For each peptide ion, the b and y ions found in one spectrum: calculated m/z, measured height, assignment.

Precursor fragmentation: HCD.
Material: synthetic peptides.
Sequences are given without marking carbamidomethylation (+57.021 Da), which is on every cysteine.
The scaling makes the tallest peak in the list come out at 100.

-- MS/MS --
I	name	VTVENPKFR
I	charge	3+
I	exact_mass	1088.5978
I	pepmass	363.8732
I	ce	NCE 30
mz & RelativeIntensity % & label \\
889.489 & 3 & y7 \\
790.421 & 100 & y6 \\
661.378 & 62 & y5 \\
547.335 & 98 & y4 \\
495.772 & 24 & y8^2+ \\
450.282 & 9 & y3 \\
445.248 & 34 & y7^2+ \\
395.714 & 24 & y6^2+ \\
331.193 & 22 & y5^2+ \\
322.187 & 20 & y2 \\
274.171 & 21 & y4^2+ \\
201.123 & 68 & b2 \\
175.119 & 29 & y1 \\

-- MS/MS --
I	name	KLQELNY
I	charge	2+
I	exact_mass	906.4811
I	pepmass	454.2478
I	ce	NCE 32
mz & RelativeIntensity % & label \\
726.414 & 24 & b6 \\
612.372 & 41 & b5 \\
499.287 & 78 & b4 \\
370.245 & 36 & b3 \\
296.124 & 19 & y2 \\
250.147 & 2 & b4^2+ \\
242.186 & 21 & b2 \\
182.081 & 100 & y1 \\

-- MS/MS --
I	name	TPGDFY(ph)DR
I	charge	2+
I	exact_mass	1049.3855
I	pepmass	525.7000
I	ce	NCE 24
mz & RelativeIntensity % & label \\
949.345 & 4 & y7 \\
876.281 & 2 & b7 \\
852.292 & 29 & y6 \\
795.271 & 6 & y5 \\
680.244 & 9 & y4 \\
533.176 & 5 & y3 \\
475.176 & 100 & y7^2+ \\
426.650 & 2 & y6^2+ \\
371.156 & 4 & b4 \\
256.129 & 1 & b3 \\
199.108 & 9 & b2 \\
175.119 & 4 & y1 \\

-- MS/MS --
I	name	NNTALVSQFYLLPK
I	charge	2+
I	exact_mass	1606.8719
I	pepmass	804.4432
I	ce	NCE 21
mz & RelativeIntensity % & label \\
1379.793 & 12 & y12 \\
1364.721 & 16 & b12 \\
1278.746 & 23 & y11 \\
1251.637 & 11 & b11 \\
1207.708 & 39 & y10 \\
1138.553 & 4 & b10 \\
1094.625 & 50 & y9 \\
995.556 & 76 & y8 \\
975.489 & 5 & b9 \\
908.524 & 12 & y7 \\
828.421 & 3 & b8 \\
780.465 & 11 & y6 \\
700.362 & 5 & b7 \\
690.400 & 2 & y12^2+ \\
633.397 & 11 & y5 \\
613.330 & 29 & b6 \\
604.358 & 1 & y10^2+ \\
514.262 & 36 & b5 \\
470.334 & 13 & y4 \\
401.178 & 33 & b4 \\
357.250 & 42 & y3 \\
330.141 & 23 & b3 \\
244.166 & 100 & y2 \\
229.093 & 43 & b2 \\
147.113 & 3 & y1 \\

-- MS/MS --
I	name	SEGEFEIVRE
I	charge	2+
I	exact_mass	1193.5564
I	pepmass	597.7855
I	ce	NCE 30
mz & RelativeIntensity % & label \\
1107.532 & 1 & y9 \\
978.489 & 100 & y8 \\
921.468 & 12 & y7 \\
792.425 & 69 & y6 \\
645.357 & 34 & y5 \\
554.269 & 1 & y9^2+ \\
550.214 & 2 & b5 \\
516.314 & 34 & y4 \\
403.146 & 11 & b4 \\
396.716 & 5 & y6^2+ \\
274.103 & 25 & b3 \\
217.082 & 64 & b2 \\

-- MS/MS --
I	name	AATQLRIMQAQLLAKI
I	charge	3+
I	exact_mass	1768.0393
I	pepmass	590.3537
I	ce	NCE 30
mz & RelativeIntensity % & label \\
1212.652 & 4 & b11 \\
1084.593 & 6 & b10 \\
1015.597 & 6 & y9 \\
1013.556 & 7 & b9 \\
885.497 & 16 & b8 \\
884.556 & 16 & y8 \\
849.508 & 21 & y15^2+ \\
819.480 & 4 & b15^2+ \\
813.990 & 100 & y14^2+ \\
763.466 & 50 & y13^2+ \\
756.498 & 27 & y7 \\
754.457 & 18 & b7 \\
699.437 & 49 & y12^2+ \\
685.461 & 17 & y6 \\
663.372 & 9 & b12^2+ \\
642.895 & 20 & y11^2+ \\
641.373 & 12 & b6 \\
606.830 & 10 & b11^2+ \\
557.402 & 29 & y5 \\
542.800 & 13 & b10^2+ \\
508.302 & 3 & y9^2+ \\
507.282 & 13 & b9^2+ \\
485.272 & 8 & b5 \\
444.318 & 30 & y4 \\
377.732 & 3 & b7^2+ \\
331.234 & 29 & y3 \\
321.190 & 3 & b6^2+ \\
260.197 & 42 & y2 \\
244.129 & 10 & b3 \\
143.081 & 39 & b2 \\
132.102 & 16 & y1 \\

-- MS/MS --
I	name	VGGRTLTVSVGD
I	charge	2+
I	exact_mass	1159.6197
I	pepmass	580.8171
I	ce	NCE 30
mz & RelativeIntensity % & label \\
1061.559 & 3 & y11 \\
1027.589 & 3 & b11 \\
1004.537 & 2 & y10 \\
970.568 & 37 & b10 \\
871.500 & 100 & b9 \\
784.468 & 66 & b8 \\
685.399 & 31 & b7 \\
584.352 & 14 & b6 \\
577.283 & 1 & y6 \\
514.298 & 5 & b11^2+ \\
485.788 & 3 & b10^2+ \\
476.235 & 3 & y5 \\
471.267 & 2 & b5 \\
436.253 & 27 & b9^2+ \\
392.737 & 9 & b8^2+ \\
377.167 & 17 & y4 \\
370.220 & 4 & b4 \\
343.203 & 9 & b7^2+ \\
290.135 & 31 & y3 \\
191.066 & 71 & y2 \\
157.097 & 18 & b2 \\
134.045 & 22 & y1 \\

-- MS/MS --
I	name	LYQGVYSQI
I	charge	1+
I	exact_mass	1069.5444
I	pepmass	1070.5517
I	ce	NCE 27
mz & RelativeIntensity % & label \\
957.468 & 7 & y8 \\
939.457 & 27 & b8 \\
811.398 & 26 & b7 \\
794.404 & 41 & y7 \\
724.366 & 54 & b6 \\
666.346 & 9 & y6 \\
609.324 & 5 & y5 \\
561.303 & 100 & b5 \\
510.256 & 43 & y4 \\
462.235 & 76 & b4 \\
405.213 & 33 & b3 \\
347.193 & 28 & y3 \\
277.155 & 19 & b2 \\
260.160 & 31 & y2 \\

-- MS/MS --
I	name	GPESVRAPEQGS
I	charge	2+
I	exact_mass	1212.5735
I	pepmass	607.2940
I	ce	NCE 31
mz & RelativeIntensity % & label \\
1059.506 & 36 & y10 \\
1051.517 & 30 & b10 \\
930.464 & 85 & y9 \\
923.458 & 100 & b9 \\
843.432 & 24 & y8 \\
744.363 & 45 & y7 \\
697.363 & 65 & b7 \\
626.326 & 41 & b6 \\
588.262 & 14 & y6 \\
578.783 & 16 & y11^2+ \\
554.773 & 33 & b11^2+ \\
526.262 & 55 & b10^2+ \\
517.225 & 37 & y5 \\
462.233 & 12 & b9^2+ \\
397.711 & 11 & b8^2+ \\
371.156 & 19 & b4 \\
291.130 & 31 & y3 \\
284.124 & 40 & b3 \\
163.071 & 20 & y2 \\
155.081 & 68 & b2 \\
106.050 & 10 & y1 \\

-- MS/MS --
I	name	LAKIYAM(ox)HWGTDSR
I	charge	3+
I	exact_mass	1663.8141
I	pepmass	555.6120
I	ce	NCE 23
mz & RelativeIntensity % & label \\
944.502 & 6 & b8 \\
858.385 & 5 & y7 \\
807.443 & 5 & b7 \\
776.372 & 16 & y13^2+ \\
740.854 & 39 & y12^2+ \\
721.326 & 22 & y6 \\
702.342 & 98 & b12^2+ \\
676.806 & 80 & y11^2+ \\
620.264 & 62 & y10^2+ \\
594.305 & 2 & b10^2+ \\
589.371 & 5 & b5 \\
565.794 & 27 & b9^2+ \\
538.733 & 16 & y9^2+ \\
535.247 & 50 & y5 \\
503.214 & 5 & y8^2+ \\
478.226 & 2 & y4 \\
472.755 & 24 & b8^2+ \\
429.696 & 7 & y7^2+ \\
426.307 & 24 & b4 \\
377.178 & 2 & y3 \\
361.167 & 4 & y6^2+ \\
313.223 & 12 & b3 \\
262.151 & 100 & y2 \\
185.128 & 12 & b2 \\
175.119 & 6 & y1 \\

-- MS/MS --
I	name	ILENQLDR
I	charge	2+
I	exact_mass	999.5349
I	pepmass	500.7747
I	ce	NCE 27
mz & RelativeIntensity % & label \\
887.458 & 34 & y7 \\
774.374 & 100 & y6 \\
645.331 & 28 & y5 \\
531.289 & 6 & y4 \\
444.233 & 9 & y7^2+ \\
403.230 & 7 & y3 \\
387.691 & 2 & y6^2+ \\
356.218 & 4 & b3 \\
290.146 & 6 & y2 \\
227.175 & 27 & b2 \\
175.119 & 9 & y1 \\

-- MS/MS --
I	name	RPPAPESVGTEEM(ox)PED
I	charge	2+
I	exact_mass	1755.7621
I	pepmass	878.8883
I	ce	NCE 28
mz & RelativeIntensity % & label \\
1397.637 & 55 & b13 \\
1335.526 & 2 & y12 \\
1250.601 & 14 & b12 \\
1121.559 & 9 & b11 \\
992.516 & 5 & b10 \\
923.330 & 2 & y8 \\
891.468 & 3 & b9 \\
834.447 & 11 & b8 \\
812.370 & 7 & b15^2+ \\
747.848 & 2 & b14^2+ \\
735.378 & 3 & b7 \\
699.322 & 12 & b13^2+ \\
648.346 & 3 & b6 \\
625.804 & 8 & b12^2+ \\
561.283 & 3 & b11^2+ \\
507.176 & 9 & y4 \\
422.251 & 8 & b4 \\
360.140 & 100 & y3 \\
263.087 & 3 & y2 \\
254.161 & 3 & b2 \\

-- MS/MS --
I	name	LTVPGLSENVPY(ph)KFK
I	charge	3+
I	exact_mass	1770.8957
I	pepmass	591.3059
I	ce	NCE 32
mz & RelativeIntensity % & label \\
1361.650 & 2 & y11 \\
1191.545 & 7 & y9 \\
1104.513 & 2 & y8 \\
975.470 & 6 & y7 \\
861.427 & 5 & y6 \\
779.389 & 12 & y13^2+ \\
762.359 & 58 & y5 \\
729.855 & 100 & y12^2+ \\
681.329 & 12 & y11^2+ \\
665.306 & 3 & y4 \\
652.818 & 3 & y10^2+ \\
596.276 & 4 & y9^2+ \\
422.276 & 3 & y3 \\
381.683 & 9 & y5^2+ \\
294.181 & 5 & y2 \\
215.139 & 17 & b2 \\
147.113 & 2 & y1 \\

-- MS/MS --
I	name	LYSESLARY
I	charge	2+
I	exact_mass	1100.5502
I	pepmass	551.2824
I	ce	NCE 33
mz & RelativeIntensity % & label \\
988.473 & 20 & y8 \\
825.410 & 100 & y7 \\
738.378 & 13 & y6 \\
609.336 & 21 & y5 \\
522.303 & 4 & y4 \\
409.219 & 6 & y3 \\
364.187 & 3 & b3 \\
338.182 & 2 & y2 \\
277.155 & 11 & b2 \\
182.081 & 13 & y1 \\